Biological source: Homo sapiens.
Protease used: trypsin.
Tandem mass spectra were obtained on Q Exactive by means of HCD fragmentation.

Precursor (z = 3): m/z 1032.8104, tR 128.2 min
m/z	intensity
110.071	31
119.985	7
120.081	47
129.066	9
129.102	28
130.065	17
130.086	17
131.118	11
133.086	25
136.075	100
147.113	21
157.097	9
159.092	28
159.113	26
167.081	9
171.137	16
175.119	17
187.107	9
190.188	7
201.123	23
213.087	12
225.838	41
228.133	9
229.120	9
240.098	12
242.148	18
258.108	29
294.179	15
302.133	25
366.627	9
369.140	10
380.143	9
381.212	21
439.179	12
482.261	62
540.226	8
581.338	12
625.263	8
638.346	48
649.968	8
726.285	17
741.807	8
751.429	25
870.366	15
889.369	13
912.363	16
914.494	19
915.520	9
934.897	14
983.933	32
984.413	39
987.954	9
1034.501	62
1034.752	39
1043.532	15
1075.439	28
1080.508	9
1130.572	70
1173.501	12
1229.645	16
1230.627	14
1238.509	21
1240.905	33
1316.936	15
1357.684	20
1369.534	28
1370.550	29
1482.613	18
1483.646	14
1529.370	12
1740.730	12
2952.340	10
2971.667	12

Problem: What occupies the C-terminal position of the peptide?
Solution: K = lysine.

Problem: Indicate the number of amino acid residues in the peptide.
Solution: A total of 26 residues.

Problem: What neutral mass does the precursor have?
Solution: Neutral mass: 3095.409 Da; formula: (m/z − 1.00728) × 3.

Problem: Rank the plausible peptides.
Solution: WPPDETGEYYMLQEQVSEYLGVTSFK
Probability correct: 99%

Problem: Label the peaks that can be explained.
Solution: 120.081 is F immonium, 129.102 is y1-H2O+, 130.086 is y1-NH3+, 136.075 is Y immonium, 147.113 is y1+, 157.097 is int. GV, 159.092 is W immonium, 159.113 is int. VS-CO, 187.107 is int. VS, 201.123 is int. VT, 213.087 is int. PD, 228.133 is int. QV, 240.098 is int. QE-H2O, 242.148 is int. LQ, 258.108 is int. QE, 294.179 is y2+, 380.143 is int. SEY, 381.212 is y3+, 439.179 is int. PPDE, 482.261 is y4+, 540.226 is int. PPDET, 581.338 is y5+, 625.263 is b5+, 638.346 is y6+, 751.429 is y7+, 912.363 is b8+, 914.494 is y8+, 1043.532 is y9+, 1075.439 is b9+, 1130.572 is y10+, 1229.645 is y11+, 1238.509 is b10+, 1357.684 is y12+, 1369.534 is b11+, 1482.613 is b12+

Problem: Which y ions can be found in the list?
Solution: y1, y2, y3, y4, y5, y6, y7, y8, y9, y10, y11 and y12.